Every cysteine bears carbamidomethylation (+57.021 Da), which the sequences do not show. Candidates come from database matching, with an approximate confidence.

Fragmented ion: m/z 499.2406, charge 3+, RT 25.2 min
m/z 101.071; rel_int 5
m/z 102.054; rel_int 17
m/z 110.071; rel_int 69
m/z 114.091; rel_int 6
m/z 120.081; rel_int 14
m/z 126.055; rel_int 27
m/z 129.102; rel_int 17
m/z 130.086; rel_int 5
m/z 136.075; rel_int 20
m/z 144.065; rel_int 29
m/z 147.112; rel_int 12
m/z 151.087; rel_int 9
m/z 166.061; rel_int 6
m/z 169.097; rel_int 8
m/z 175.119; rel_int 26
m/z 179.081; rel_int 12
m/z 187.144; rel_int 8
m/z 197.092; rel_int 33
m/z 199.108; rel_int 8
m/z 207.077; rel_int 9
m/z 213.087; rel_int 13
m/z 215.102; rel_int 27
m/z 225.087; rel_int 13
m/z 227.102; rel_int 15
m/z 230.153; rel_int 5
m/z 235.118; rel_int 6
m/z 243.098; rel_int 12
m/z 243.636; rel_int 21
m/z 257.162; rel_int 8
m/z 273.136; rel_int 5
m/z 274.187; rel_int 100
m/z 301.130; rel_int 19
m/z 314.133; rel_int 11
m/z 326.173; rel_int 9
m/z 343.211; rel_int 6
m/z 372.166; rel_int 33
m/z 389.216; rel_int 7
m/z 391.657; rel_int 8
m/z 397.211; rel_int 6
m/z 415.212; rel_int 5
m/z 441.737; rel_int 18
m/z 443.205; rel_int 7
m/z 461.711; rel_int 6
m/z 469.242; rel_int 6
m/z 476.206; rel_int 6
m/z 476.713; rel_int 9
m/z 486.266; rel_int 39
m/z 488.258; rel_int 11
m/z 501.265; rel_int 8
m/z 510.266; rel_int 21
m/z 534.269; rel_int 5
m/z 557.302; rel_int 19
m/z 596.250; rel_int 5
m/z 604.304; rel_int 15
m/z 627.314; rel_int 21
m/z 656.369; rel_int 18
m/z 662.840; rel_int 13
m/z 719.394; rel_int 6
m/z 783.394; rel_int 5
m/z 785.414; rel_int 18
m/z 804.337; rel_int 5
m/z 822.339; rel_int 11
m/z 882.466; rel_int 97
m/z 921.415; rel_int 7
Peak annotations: y(2) at 274.187; y(8) at 882.466; H immonium at 110.071; y(4) at 486.266; AYH internal at 372.166; a(1) at 144.065; a(2) at 215.102; y(1) at 175.119; y(11)²⁺ at 627.314; y(9)²⁺ at 510.266; y(4)²⁺ at 243.636; Y immonium at 136.075; YH internal at 301.130; y(5) at 557.302; y(7) at 785.414; y(8)²⁺ at 441.737; y(6) at 656.369; E immonium at 102.054; PE internal at 227.102; PD internal at 213.087; b(2)-H2O at 225.087; y(12)²⁺ at 662.840; b(2) at 243.098; b(7)-H2O at 822.339; b(3) at 314.133; PEV internal at 326.173; y(2)-NH3 at 257.162; y(9)-H2O²⁺ at 501.265; PE-CO internal at 199.108; AP internal at 169.097; y(3) at 389.216; b(8)-H2O at 921.415; AAYH internal at 443.205; PEVA internal at 397.211; y(4)-NH3 at 469.242; HP internal at 235.118; YH-CO internal at 273.136; b(5)-H2O at 596.250
Candidate: [+42.0106]-EAAYHPEVAPDVR
ID confidence: secure, 99%
Next best: none close
PTMs: acetylation on the N-terminus | Molecular formula: C66H98N18O22 | Precursor mass error: -6.9 ppm | Cleavages seen: 12 of 12 | From protein: Talin-1 (TLN1, Q9Y490) | Protein's organism: Homo sapiens | Precursor neutral mass: 1494.700 Da | Residues the ladder does not order: none

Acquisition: The biological material was derived from Homo sapiens. Protease for the digest: trypsin. Method used for fragmentation: HCD.